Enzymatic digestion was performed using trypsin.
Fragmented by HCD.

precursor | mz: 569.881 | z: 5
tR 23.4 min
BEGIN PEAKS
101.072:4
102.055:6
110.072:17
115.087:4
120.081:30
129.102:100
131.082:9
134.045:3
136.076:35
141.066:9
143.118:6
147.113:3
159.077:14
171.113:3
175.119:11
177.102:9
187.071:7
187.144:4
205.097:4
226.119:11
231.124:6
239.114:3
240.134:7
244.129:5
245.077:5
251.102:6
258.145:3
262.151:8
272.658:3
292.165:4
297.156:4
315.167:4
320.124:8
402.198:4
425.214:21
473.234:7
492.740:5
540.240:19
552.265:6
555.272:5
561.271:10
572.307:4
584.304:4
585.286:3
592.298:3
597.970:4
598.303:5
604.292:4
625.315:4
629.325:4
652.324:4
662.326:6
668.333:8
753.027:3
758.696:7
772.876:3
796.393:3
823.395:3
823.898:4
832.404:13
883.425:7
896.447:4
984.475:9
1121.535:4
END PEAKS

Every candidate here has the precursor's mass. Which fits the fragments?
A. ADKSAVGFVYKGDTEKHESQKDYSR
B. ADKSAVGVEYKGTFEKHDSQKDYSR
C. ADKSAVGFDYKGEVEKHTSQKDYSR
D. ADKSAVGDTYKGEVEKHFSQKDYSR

(C)

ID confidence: 0.99
Peak labels:
101.07,Q immonium
102.06,E immonium
110.07,H immonium
120.08,F immonium
136.08,Y immonium
143.12,internal AV-CO
159.08,a2
171.11,internal AV
175.12,y1
177.10,internal GF-CO
187.07,b2
205.10,internal GF
239.11,internal HT
240.13,internal EK-H2O
244.13,internal DK
251.10,internal YS
258.15,internal EK
262.15,y2
292.17,internal YK
297.16,b3-H2O
315.17,b3
320.12,internal GFD
402.20,b4
425.21,y3
473.23,b5
492.74,y8 2+
540.24,y4
552.27,y9-H2O 2+
555.27,y14 3+
561.27,y9 2+
572.31,b6
597.97,y15 3+
598.30,y15 3+ M+1
625.32,y10 2+
629.33,b7
652.32,y16 3+
668.33,y5
758.70,y19 3+
796.39,y6
823.40,y14-H2O 2+
823.90,y14-NH3 2+
832.40,y14 2+
883.43,y7
896.45,y15 2+
984.48,y8
1121.54,y9